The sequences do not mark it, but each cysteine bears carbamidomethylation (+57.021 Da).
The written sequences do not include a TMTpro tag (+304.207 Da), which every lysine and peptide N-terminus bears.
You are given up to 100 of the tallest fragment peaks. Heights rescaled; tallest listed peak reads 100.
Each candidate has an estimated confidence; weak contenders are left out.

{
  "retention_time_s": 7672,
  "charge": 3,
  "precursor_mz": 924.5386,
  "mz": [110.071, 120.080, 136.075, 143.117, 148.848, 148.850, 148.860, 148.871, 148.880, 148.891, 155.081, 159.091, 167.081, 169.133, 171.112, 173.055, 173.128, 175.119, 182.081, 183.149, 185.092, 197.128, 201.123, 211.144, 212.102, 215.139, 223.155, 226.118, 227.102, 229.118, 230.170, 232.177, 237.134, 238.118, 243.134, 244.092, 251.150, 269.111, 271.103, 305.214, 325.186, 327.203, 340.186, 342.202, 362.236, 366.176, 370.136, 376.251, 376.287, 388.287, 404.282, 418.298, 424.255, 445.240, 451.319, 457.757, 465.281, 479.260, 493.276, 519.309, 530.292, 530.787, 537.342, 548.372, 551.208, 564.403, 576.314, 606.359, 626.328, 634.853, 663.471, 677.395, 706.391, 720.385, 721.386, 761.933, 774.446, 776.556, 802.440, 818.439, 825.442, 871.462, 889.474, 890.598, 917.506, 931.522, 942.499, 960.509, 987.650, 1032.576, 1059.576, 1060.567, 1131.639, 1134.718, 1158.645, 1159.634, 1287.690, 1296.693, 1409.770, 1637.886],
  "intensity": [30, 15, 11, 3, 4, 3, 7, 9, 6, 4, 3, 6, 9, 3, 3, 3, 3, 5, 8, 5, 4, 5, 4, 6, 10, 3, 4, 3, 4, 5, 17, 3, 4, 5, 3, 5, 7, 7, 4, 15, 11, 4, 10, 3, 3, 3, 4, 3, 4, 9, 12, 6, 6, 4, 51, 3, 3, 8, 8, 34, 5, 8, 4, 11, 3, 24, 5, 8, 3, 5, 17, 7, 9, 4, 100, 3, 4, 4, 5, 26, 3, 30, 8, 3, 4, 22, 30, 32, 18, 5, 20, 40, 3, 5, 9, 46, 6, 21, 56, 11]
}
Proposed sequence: GMLDPLEVHLLDFPNIVIK [very high, 99%]
Molecular formula: C117[13C]14H213N25[15N]4O33S; Explained intensity: 60%; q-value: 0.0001; Precursor neutral mass: 2770.594 Da; Order taken from the database: none
Fragment annotation:
  110.071 H immonium
  120.080 F immonium
  183.149 PL-CO internal
  201.123 LD-CO internal
  211.144 PL internal
  212.102 PN internal
  215.139 LE-CO internal
  223.155 HL-CO internal
  229.118 LD internal
  237.134 VH internal
  243.134 LE internal
  251.150 HL internal
  305.214 tag ion
  325.186 PNI internal
  327.203 NIV internal
  340.186 PLE internal
  342.202 LEV internal
  362.236 b1
  366.176 EVH internal
  424.255 PNIV internal
  451.319 y1
  465.281 a2
  479.260 LEVH internal
  493.276 b2
  537.342 PNIVI internal
  564.403 y2
  576.314 PLEVH internal
  606.359 b3
  663.471 y3
  721.386 b4
  761.933 b11(2+)
  776.556 y4
  818.439 b5
  890.598 y5
  931.522 b6
  987.650 y6
  1032.576 a7
  1060.567 b7
  1131.639 a8
  1134.718 y7
  1159.634 b8
  1296.693 b9
  1409.770 b10
  1637.886 b12

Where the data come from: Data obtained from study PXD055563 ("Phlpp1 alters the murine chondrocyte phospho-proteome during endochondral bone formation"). Biological source: Mus musculus. Sample details: material: chondrocytes; extract: total protein (unenriched); fraction: 04. The protein sample was treated with trypsin for digestion. Instrument used: Orbitrap Fusion Lumos.